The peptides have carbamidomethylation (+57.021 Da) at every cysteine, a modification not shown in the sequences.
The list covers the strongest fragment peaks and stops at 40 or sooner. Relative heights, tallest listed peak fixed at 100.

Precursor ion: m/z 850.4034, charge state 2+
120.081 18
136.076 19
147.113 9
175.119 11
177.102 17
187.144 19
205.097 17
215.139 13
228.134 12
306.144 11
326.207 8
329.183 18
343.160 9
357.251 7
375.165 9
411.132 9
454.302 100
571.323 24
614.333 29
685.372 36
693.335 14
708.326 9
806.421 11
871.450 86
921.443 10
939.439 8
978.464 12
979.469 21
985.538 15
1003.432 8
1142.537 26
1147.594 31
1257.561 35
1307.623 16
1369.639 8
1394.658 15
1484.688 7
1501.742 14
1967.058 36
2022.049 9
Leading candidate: GFTSCYIWACPPLK, 99%
Modified residues: only the fixed ones | Explained intensity: 55% | Bonds covered: 10 of 13 | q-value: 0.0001 | Precursor neutral mass: 1698.792 Da | Order not shown by the fragments: G1-F2, Y6-I7, P12-L13
Assignments:
- 147.11: y1
- 357.25: y3
- 454.30: y4
- 614.33: y5
- 685.37: y6
- 871.45: y7
- 1147.59: y9
- 1307.62: y10
- 1394.66: y11
- 205.10: b2
- 306.14: b3
- 375.17: b4-H2O
- 177.10: a2
- 411.13: internal-SCY
- 120.08: immonium F
- 136.08: immonium Y

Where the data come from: Derived from Arabidopsis thaliana. Sample details: strain: Col-0; material: root; treatment: biotin 150 µM, 1 h; extract: streptavidin pull-down of biotinylated proteins. The proteins were cleaved with trypsin. The data come from Q Exactive HF. These are deconvoluted peaks, so an ion of higher charge, the precursor included, can appear at its 1+ m/z.